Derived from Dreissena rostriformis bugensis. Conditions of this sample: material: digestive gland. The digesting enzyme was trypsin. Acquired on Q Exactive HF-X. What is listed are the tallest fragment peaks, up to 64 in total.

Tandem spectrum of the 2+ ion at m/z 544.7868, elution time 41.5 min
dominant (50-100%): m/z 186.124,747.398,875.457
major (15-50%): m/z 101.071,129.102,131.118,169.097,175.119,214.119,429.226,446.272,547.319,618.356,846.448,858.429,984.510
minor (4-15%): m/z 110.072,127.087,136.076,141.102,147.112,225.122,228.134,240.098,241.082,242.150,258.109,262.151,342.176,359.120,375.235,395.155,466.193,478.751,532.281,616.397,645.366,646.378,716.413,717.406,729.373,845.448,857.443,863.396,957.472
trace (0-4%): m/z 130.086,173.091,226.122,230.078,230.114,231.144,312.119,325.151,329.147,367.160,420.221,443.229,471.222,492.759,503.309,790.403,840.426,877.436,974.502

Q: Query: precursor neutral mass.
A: Result 1087.559 Da; calc: (m/z − 1.00728) × 2.

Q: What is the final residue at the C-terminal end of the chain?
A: Arginine (R)

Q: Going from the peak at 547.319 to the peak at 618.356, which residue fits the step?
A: It works out to 71.037, which fits alanine (A) (residue mass 71.037).

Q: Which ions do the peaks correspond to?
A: 101.071 imm. Q | 173.091 AT internal | 175.119 y1 | 186.124 a2 | 214.119 b2 | 228.134 VQ internal | 230.114 QE-CO internal | 240.098 QE-H2O internal | 258.109 QE internal | 262.151 y2 | 325.151 b3-NH3 | 329.147 QEA internal | 342.176 b3 | 375.235 y3 | 429.226 y8-H2O++ | 446.272 y4 | 471.222 b4 | 547.319 y5 | 618.356 y6 | 747.398 y7 | 857.443 y8-H2O | 858.429 y8-NH3 | 875.457 y8

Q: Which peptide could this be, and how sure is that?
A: NVQEATALSR
Estimated probability: 99%

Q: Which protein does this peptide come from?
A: Trifunctional enzyme subunit alpha, mitochondrial (DPMN_081024, A0A9D3Y5B5, Dreissena polymorpha), residues 115 to 124 (shared; other genes: 1).

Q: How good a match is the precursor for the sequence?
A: The expected m/z is 544.7884, making the error -2.9 ppm.